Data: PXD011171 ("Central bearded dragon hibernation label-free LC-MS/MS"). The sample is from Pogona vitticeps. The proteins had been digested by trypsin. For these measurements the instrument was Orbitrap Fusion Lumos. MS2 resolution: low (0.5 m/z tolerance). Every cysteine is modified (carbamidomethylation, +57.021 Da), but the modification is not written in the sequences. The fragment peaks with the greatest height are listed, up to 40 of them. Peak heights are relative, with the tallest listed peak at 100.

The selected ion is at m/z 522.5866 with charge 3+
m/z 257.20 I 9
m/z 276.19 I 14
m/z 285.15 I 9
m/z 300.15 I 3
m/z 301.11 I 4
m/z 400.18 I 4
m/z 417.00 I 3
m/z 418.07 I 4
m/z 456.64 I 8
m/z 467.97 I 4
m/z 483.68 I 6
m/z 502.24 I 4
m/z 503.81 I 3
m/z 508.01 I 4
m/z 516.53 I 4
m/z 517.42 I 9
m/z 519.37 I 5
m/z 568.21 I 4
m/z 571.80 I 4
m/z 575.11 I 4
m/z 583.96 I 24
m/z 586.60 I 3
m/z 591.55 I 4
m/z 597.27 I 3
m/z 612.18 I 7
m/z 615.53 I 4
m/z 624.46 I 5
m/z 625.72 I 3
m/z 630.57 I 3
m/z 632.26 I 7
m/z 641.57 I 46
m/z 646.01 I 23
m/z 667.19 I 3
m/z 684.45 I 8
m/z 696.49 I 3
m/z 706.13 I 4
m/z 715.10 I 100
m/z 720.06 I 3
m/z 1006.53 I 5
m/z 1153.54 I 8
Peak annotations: 715.10 is y11++; 641.57 is y10++; 583.96 is y9++; 646.01 is b10++; 276.19 is y2; 285.15 is b2; 257.20 is a2; 632.26 is y5; 400.18 is b3; 597.27 is b5-H2O; 696.49 is b11++
Likeliest peptide: HFDQSYRNIETR (secure, 99%)
Modifications: none
Chemical formula: C67H100N22O22
Calculated monoisotopic mass: 1564.7383 Da
Share of listed intensity explained: 65%
Bonds covered: 6 of 11
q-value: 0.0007
Protein match: Myomesin-2 (MYOM2, A0A6J0SPQ0)
Protein positions: 15-26
Taxon: Pogona vitticeps
Stretches of unproven order: Q4-R7, N8-E10